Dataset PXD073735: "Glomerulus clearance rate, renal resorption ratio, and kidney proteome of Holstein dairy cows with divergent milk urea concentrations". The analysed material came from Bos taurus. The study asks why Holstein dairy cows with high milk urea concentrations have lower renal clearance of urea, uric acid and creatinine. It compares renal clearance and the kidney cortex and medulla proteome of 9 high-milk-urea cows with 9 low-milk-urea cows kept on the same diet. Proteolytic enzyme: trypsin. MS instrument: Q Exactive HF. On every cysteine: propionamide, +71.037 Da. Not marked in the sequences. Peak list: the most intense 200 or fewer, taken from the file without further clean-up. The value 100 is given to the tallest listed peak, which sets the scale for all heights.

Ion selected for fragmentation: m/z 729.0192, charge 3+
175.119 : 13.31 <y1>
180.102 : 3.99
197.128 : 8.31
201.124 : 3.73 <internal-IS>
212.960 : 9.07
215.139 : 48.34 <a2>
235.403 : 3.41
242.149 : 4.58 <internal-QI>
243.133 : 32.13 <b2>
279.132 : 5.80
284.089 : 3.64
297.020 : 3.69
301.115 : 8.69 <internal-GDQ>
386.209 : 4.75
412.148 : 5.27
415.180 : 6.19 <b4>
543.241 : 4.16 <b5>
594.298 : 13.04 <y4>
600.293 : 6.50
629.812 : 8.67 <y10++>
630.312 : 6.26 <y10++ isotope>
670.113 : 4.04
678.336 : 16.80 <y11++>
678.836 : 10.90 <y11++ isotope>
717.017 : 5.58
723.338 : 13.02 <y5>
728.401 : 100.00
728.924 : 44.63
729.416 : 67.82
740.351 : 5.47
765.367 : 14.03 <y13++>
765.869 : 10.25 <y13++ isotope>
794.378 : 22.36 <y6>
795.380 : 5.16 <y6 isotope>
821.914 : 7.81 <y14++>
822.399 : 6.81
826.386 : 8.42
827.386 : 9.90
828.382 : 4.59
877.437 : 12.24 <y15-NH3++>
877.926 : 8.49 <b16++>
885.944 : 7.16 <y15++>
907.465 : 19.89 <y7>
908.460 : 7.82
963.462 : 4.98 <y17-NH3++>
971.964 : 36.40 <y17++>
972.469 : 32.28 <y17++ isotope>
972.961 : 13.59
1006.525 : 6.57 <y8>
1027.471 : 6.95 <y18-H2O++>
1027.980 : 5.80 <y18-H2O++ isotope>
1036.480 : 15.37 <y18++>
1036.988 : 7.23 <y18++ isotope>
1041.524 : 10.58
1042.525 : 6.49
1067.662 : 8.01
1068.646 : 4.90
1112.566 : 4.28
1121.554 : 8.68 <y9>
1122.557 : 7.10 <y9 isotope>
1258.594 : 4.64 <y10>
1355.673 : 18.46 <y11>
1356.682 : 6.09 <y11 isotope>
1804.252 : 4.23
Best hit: LEGDQISSPHDVLAEYQQR (confident)
PTMs: none
Calculated monoisotopic mass: 2184.0447 Da
Share of listed intensity explained: 55%
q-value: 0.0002
From protein: Uridine phosphorylase (UPP1, A5PJH9)
Location: 275-293
Measured neutral mass: 2184.036 Da
Residues whose order the peaks leave open: G3-D4